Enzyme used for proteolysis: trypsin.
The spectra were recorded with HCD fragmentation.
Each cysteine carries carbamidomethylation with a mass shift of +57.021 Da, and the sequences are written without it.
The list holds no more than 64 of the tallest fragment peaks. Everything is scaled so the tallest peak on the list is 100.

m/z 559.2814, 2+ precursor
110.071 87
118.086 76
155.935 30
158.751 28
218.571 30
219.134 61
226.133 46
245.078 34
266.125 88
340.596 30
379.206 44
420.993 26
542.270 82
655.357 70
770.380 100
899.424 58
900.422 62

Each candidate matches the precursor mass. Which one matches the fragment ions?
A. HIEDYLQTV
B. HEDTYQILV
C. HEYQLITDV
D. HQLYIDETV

D. Ion matches (b and y): 3 for A, 1 for B, 1 for C and 8 for D.

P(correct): 0.99
Peaks accounted for: 118.086 (y1+ +V), 219.134 (y2+ +T), 266.125 (b2+ +HQ), 379.206 (b3+ +L), 542.270 (b4+ +Y), 655.357 (b5+ +I), 770.380 (b6+ +D), 899.424 (b7+ +E), 245.078 (int DE), 110.071 (immonium H), 900.422 (b7+ M+1)